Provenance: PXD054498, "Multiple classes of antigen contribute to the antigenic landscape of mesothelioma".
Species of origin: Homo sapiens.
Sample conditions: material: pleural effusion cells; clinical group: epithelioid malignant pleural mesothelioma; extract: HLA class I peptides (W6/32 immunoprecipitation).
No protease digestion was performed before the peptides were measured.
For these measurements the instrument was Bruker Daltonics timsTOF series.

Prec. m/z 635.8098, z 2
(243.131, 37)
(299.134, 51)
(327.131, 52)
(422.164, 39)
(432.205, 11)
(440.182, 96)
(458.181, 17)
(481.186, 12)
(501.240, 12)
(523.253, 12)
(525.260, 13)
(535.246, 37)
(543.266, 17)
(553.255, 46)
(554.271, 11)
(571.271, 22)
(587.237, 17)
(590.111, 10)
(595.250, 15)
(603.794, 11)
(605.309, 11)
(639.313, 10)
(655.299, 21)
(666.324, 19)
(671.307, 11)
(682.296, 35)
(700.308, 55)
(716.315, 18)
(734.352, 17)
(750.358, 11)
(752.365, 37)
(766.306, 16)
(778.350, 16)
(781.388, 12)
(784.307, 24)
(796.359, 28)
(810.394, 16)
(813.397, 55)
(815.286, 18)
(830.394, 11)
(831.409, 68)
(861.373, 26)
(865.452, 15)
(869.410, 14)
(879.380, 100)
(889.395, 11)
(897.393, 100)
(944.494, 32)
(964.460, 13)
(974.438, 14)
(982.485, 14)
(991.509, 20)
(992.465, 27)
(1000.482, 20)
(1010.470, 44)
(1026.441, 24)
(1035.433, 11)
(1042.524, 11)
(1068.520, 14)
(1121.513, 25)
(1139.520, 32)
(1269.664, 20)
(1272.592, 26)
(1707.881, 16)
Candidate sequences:
1. YYLPDGSTIEI (near certain, 99%)
Elemental formula: C59H87N11O20
Theoretical neutral mass: 1269.6129 Da
Mass error: -6.2 ppm
Share of listed intensity explained: 45%
Backbone bonds with an ion: 7 of 10
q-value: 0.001
Species: Homo sapiens
Residues whose order the peaks leave open: D5-S7
Ion assignments: 243.13 is y2-H2O | 299.13 is a2 | 327.13 is b2 | 458.18 is internal PDGST | 571.27 is internal PDGSTI | 734.35 is y7 | 778.35 is b7-H2O | 796.36 is b7 | 813.40 is y8-H2O | 831.41 is y8 | 869.41 is a8 | 879.38 is b8-H2O | 897.39 is b8 | 944.49 is y9 | 982.49 is a9 | 992.47 is b9-H2O | 1010.47 is b9 | 1121.51 is b10-H2O | 1139.52 is b10
Probable co-eluting peptide: MEFLFNKTGW, charge 2, m/z 636.80; its peaks: 605.31 is y5 | 752.37 is y6 | 865.45 is y7 | 1068.52 is b9